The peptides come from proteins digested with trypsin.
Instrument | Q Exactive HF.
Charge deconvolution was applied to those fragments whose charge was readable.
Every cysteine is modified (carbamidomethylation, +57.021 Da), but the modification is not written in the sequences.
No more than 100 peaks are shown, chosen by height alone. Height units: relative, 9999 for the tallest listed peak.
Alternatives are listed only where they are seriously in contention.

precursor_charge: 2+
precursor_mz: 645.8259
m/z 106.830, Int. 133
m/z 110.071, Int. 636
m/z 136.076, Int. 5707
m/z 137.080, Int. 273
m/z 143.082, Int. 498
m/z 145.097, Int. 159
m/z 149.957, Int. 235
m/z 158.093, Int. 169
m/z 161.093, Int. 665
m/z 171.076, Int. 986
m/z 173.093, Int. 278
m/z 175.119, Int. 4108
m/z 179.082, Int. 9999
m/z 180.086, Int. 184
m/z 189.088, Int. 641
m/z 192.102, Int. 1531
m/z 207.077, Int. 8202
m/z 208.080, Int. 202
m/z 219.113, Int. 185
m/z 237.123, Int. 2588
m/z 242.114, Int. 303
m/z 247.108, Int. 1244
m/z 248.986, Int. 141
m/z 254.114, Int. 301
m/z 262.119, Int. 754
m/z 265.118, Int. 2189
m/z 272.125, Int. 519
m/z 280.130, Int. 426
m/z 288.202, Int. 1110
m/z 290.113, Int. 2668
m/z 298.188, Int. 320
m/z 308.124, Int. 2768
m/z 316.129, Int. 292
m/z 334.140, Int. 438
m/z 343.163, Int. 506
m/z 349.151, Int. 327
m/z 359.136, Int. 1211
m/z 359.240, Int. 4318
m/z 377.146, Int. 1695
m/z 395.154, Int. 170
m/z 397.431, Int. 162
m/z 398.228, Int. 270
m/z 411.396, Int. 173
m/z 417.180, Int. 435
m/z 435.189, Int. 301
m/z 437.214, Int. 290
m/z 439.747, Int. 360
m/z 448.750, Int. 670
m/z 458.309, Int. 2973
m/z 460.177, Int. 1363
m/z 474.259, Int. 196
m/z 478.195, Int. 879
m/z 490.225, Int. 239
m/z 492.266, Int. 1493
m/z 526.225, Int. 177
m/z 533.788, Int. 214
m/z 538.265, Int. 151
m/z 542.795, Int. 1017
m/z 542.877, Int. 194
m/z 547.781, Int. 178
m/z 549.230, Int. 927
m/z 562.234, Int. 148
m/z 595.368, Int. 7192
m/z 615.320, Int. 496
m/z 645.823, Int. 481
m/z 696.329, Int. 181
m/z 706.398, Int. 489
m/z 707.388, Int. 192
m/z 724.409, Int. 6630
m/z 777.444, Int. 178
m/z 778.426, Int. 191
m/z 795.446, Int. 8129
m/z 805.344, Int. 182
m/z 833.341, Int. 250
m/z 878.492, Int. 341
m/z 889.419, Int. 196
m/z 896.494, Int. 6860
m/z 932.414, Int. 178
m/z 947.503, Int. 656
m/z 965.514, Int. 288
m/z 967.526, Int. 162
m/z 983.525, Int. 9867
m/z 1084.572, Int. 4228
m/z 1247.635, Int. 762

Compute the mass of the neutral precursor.
1289.637 Da, calculated as (m/z − 1.00728) × 2.

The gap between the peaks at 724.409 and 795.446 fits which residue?
Gap of 71.037 observed, consistent with residue mass 71.037 for alanine (A).

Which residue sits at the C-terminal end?
That is arginine (R).

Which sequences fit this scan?
[Carbamyl]-YTSTAEHVAIR (confidence 90%)

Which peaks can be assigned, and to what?
175.119 = y(1) | 288.202 = y(2) | 359.240 = y(3) | 458.309 = y(4) | 595.368 = y(5) | 298.188 = y(5)^2 | 724.409 = y(6) | 795.446 = y(7) | 398.228 = y(7)^2 | 896.494 = y(8) | 448.750 = y(8)^2 | 983.525 = y(9) | 492.266 = y(9)^2 | 1084.572 = y(10) | 542.795 = y(10)^2 | 207.077 = b(1) | 308.124 = b(2) | 395.154 = b(3) | 833.341 = b(7) | 417.180 = b(7)^2 | 932.414 = b(8) | 158.093 = y(1)-17 | 706.398 = y(6)-18 | 707.388 = y(6)-17 | 777.444 = y(7)-18 | 778.426 = y(7)-17 | 878.492 = y(8)-18 | 439.747 = y(8)-18^2 | 965.514 = y(9)-18 | 533.788 = y(10)-18^2 | 290.113 = b(2)-18 | 377.146 = b(3)-18 | 478.195 = b(4)-18 | 549.230 = b(5)-18 | 179.082 = a(1) | 280.130 = a(2) | 805.344 = a(7) | 645.823 = parent^2 | 145.097 = TA-28 internal | 161.093 = TS-28 internal | 171.076 = TS-18 internal | 173.093 = TA internal | 189.088 = TS internal | 437.214 = AEHV internal | 110.071 = Imm-H | 136.076 = Imm-Y | 137.080 = Imm-Y 13C | 180.086 = a(1) 13C | 208.080 = b(1) 13C

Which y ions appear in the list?
y1, y2, y3, y4, y5, y6, y7, y8, y9 and y10.

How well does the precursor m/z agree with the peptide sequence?
Computed m/z 645.8255, giving +0.6 ppm error.